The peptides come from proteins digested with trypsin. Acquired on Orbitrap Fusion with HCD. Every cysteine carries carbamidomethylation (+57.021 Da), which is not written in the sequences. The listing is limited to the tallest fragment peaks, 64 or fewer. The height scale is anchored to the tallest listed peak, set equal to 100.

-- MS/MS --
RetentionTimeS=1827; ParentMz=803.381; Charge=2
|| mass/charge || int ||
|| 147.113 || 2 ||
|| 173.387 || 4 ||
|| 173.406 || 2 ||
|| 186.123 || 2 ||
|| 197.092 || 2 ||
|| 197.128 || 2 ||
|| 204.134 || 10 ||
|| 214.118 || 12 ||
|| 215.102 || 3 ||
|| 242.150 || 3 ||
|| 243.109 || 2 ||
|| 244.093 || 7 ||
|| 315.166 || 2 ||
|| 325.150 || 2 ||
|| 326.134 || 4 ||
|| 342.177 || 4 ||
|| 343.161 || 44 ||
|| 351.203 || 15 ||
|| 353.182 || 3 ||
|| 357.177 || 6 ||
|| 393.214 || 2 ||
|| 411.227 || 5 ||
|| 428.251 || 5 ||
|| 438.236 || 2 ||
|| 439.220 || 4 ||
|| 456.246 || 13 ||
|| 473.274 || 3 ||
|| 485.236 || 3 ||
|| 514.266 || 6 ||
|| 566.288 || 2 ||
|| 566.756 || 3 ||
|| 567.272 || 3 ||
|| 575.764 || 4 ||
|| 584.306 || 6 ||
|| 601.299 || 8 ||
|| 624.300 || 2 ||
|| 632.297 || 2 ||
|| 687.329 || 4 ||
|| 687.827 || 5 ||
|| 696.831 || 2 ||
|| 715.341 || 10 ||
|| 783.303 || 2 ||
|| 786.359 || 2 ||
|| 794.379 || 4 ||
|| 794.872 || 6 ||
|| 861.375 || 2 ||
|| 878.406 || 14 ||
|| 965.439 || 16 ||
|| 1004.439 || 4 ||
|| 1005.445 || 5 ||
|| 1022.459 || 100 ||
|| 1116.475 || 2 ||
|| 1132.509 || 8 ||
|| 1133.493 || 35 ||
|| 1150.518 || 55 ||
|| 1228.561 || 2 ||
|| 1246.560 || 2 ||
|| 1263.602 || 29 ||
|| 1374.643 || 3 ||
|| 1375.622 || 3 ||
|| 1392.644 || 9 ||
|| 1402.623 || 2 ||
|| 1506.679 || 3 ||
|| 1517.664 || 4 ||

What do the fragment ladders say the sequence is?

The neutral mass calculated from the precursor m/z 803.381 and charge 2+ is 1604.747 Da.

y series from the C-terminal end, starting value H2O + H+ (19.018):
y1 147.113: +128.095 = K
y2 204.134: +57.021 = G
y3 351.203: +147.069 = F
y4 514.266: +163.063 = Y
y5 601.299: +87.033 = S
y6 715.341: +114.042 = N
y7 878.406: +163.065 = Y
y8 965.439: +87.033 = S
y9 1022.459: +57.020 = G
y10 1150.518: +128.059 = Q
y11 1263.602: +113.084 = L/I
y12 1392.644: +129.042 = maybe E
y13 1506.679: +114.035 = N
Last y -> MH+ (whole peptide): 99.08 = V

b ions: N-terminus first, starting mass one proton (1.007):
b2 214.118: +213.111 = a gap (could be G + R, or N + V, in either order)
b3 343.161: +129.043 = maybe E
b4 456.246: +113.085 = L/I
b5 584.306: +128.060 = Q
b ion 1402.623: +818.317 = a stretch of undetermined residues
Last b ion to MH+ minus water: 185.12 = a gap (could be G + K, in either order)

These steps get as far as VN[129.043 Da]LQGSYNSYFGK, leaving the gaps open. L = Leu or Ile.

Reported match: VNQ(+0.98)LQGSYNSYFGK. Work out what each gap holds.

129.043 Da is Q(+0.98), whose residues add up to 129.043.
Total: 1604.747 Da calculated, 1604.747 Da from the precursor.

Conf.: 99%
Matched peaks:
- y1, 147.11
- a2, 186.12
- b2-NH3, 197.09
- y2, 204.13
- b2, 214.12
- int. LQ, 242.15
- int. NQ(+0.98), 244.09
- a3, 315.17
- b3-H2O, 325.15
- b3-NH3, 326.13
- b3, 343.16
- y3, 351.20
- int. NQ(+0.98)L, 357.18
- a4, 428.25
- b4-H2O, 438.24
- b4-NH3, 439.22
- b4, 456.25
- int. NQ(+0.98)LQ, 485.24
- y4, 514.27
- y10-H2O 2+, 566.76
- b5-NH3, 567.27
- y10 2+, 575.76
- b5, 584.31
- y5, 601.30
- b6-NH3, 624.30
- y12-H2O 2+, 687.83
- y12 2+, 696.83
- y6, 715.34
- prec-H2O 2+, 794.38
- prec-NH3 2+, 794.87
- y7-NH3, 861.38
- y7, 878.41
- y8, 965.44
- y9-H2O, 1004.44
- y9, 1022.46
- y10-H2O, 1132.51
- y10-NH3, 1133.49
- y10, 1150.52
- y11, 1263.60
- y12-H2O, 1374.64
- y12-NH3, 1375.62
- y12, 1392.64
- b12, 1402.62
- y13, 1506.68